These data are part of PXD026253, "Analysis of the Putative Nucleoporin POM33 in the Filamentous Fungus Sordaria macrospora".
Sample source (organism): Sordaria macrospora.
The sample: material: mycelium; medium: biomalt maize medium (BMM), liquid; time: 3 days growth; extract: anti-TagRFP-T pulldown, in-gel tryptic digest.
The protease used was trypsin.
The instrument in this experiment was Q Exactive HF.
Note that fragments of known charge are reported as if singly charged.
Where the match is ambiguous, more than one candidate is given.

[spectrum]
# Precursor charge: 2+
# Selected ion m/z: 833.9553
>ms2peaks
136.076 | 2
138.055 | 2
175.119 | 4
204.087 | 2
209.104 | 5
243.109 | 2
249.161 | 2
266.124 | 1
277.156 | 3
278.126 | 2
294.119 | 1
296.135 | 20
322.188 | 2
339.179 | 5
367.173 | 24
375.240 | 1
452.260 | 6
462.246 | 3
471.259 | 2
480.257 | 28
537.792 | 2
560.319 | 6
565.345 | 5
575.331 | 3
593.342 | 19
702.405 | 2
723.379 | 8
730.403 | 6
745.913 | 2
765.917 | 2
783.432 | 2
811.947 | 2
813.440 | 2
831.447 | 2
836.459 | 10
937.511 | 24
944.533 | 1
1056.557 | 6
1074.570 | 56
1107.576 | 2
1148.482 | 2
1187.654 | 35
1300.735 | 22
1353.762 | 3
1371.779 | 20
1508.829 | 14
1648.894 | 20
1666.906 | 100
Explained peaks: 175.119 [y1], 375.240 [y3], 560.319 [y5], 723.379 [y6], 836.459 [y7], 937.511 [y8], 1074.570 [y9], 537.792 [y9^2], 1187.654 [y10], 1300.735 [y11], 1371.779 [y12], 1508.829 [y13], 783.432 [y14^2], 296.135 [b3], 367.173 [b4], 480.257 [b5], 593.342 [b6], 730.403 [b7], 831.447 [b8], 944.533 [b9], 1056.557 [y9-H2O], 1353.762 [y12-H2O], 745.913 [y13-H2O^2], 278.126 [b3-H2O], 462.246 [b5-H2O], 575.331 [b6-H2O], 813.440 [b8-H2O], 339.179 [a4], 452.260 [a5], 565.345 [a6], 702.405 [a7], 1666.906 [parent], 209.104 [internal-HA], 249.161 [internal-LY-CO], 266.124 [internal-GHA], 277.156 [internal-LY], 322.188 [internal-HAL], 136.076 [imm. Y]
Best hit: TGHALLHTLYGQSLR (99%)
PTMs: none
Theoretical neutral mass: 1665.8951 Da
Mass error: +0.6 ppm
Backbone bonds with an ion: 12 of 14
Organism: Sordaria macrospora
Order taken from the database: G11-Q12, S13-L14